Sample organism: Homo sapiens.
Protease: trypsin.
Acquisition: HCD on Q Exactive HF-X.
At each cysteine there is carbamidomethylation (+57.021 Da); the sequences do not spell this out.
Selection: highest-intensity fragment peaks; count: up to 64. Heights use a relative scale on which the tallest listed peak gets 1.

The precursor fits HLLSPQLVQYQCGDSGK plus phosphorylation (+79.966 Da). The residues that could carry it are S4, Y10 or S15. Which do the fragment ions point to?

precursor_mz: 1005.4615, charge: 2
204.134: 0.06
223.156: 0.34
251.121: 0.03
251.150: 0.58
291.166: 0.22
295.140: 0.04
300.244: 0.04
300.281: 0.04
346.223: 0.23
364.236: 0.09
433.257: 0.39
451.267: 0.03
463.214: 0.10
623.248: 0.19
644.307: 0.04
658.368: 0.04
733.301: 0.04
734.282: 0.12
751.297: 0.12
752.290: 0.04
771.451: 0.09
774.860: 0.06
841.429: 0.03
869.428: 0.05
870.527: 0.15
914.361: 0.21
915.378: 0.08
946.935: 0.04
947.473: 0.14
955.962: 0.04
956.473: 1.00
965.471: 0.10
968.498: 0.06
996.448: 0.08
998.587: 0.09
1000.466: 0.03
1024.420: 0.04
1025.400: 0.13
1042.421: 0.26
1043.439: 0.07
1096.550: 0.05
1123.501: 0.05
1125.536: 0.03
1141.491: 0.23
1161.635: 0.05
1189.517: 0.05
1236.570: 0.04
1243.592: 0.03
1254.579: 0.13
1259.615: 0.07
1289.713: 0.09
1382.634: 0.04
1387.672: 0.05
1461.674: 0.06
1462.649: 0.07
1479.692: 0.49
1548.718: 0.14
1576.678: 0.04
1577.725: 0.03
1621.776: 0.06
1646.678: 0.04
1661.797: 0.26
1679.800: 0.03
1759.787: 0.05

The modification is located at S4, i.e. HLLS[Phospho]PQLVQYQCGDSGK. The fragment evidence, y9 at 1042.421, y10 at 1141.491 and y13 at 1479.692, agrees with S4 but not with Y10. The signal assigned to y9 at 1042.421, y10 at 1141.491 and y13 at 1479.692 is compatible with S4 and not with S15.

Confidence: 99%
Explained peaks:
y2	204.13
a2	223.16
b2	251.15
y3	291.17
b3-H2O	346.22
b3	364.24
b4-H3PO4	433.26
y5	463.21
y6	623.25
b6-H3PO4	658.37
y7-H2O	733.30
y7-NH3	734.28
y7	751.30
b7-H3PO4	771.45
y14-H3PO4 2+	774.86
a7	841.43
b7	869.43
b8-H3PO4	870.53
y8	914.36
precursor-H3PO4 2+	956.47
b8	968.50
precursor-H2O 2+	996.45
b9-H3PO4	998.59
y9-H2O	1024.42
y9-NH3	1025.40
y9	1042.42
b9	1096.55
y10	1141.49
b10-H3PO4	1161.64
y11-H2O	1236.57
y11	1254.58
b10	1259.62
b11-H3PO4	1289.71
y12	1382.63
b11	1387.67
y13-H2O	1461.67
y13-NH3	1462.65
y13	1479.69
y14-H3PO4	1548.72
b14-H3PO4	1621.78
y14	1646.68
y15-H3PO4	1661.80
y15	1759.79